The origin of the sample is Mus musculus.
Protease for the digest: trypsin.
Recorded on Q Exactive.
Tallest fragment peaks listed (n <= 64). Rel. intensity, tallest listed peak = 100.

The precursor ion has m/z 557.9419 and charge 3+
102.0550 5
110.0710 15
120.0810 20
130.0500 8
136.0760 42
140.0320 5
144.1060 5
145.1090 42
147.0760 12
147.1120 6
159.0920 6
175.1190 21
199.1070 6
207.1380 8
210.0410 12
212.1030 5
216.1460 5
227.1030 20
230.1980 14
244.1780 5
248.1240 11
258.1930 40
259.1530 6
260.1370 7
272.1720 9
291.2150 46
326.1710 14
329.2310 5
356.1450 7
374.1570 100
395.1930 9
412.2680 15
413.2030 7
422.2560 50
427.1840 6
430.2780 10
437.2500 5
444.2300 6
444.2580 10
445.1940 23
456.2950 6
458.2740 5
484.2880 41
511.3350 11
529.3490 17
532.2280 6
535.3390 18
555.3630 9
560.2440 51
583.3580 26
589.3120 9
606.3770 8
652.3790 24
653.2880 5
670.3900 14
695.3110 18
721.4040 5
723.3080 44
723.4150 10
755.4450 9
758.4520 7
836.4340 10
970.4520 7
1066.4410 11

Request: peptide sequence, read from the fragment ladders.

Given a precursor m/z of 557.9419 and a charge of 3+, the neutral mass equals 1670.804 Da.

The y ions, taken from the C-terminus, build up from water plus a proton (19.018):
y1 291.2150: +272.1972 = K(+144.10)
y2 422.2560: +131.0410 = M
y3 535.3390: +113.0830 = L/I
y4 606.3770: +71.0380 = A
y5 721.4040: +115.0270 = D
y6 836.4340: +115.0300 = D
Subtracting the last y ion from MH+: 835.38 = an unread stretch

b series read N-terminus first; origin at a proton (1.007):
b1 260.1370: +259.1297 = D with the terminal +144.10
b? 560.2440: +300.1070 = perhaps H + Y, or N + W (order unknown)
b? 723.3080: +163.0640 = Y
b? 1066.4410: +343.1330 = an unread stretch

Across the two ladders, b 723.3080 to the complement of y 836.4340: 113.08 = L/I

What the steps support is [iTRAQ4plex]-D<300.1070>YLDDALMK[iTRAQ4plex]; they leave the rest open. Leu and Ile weigh the same, so both are written L.

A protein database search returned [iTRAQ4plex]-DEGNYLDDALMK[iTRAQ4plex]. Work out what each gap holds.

300.1070 Da is EGN, whose residues add up to 300.107.
Total: 1670.807 Da calculated, 1670.804 Da from the precursor.

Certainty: very high
Identified fragments: b(4) = 560.2440 | y(2) = 422.2560 | y(1) = 291.2150 | b(5) = 723.3080 | cleaved tag = 145.1090 | immonium Y = 136.0760 | a(5) = 695.3110 | y(3) = 535.3390 | b(8) = 1066.4410 | y(6) = 836.4340 | y(4) = 606.3770 | b(1) = 260.1370 | immonium E = 102.0550 | y(5) = 721.4040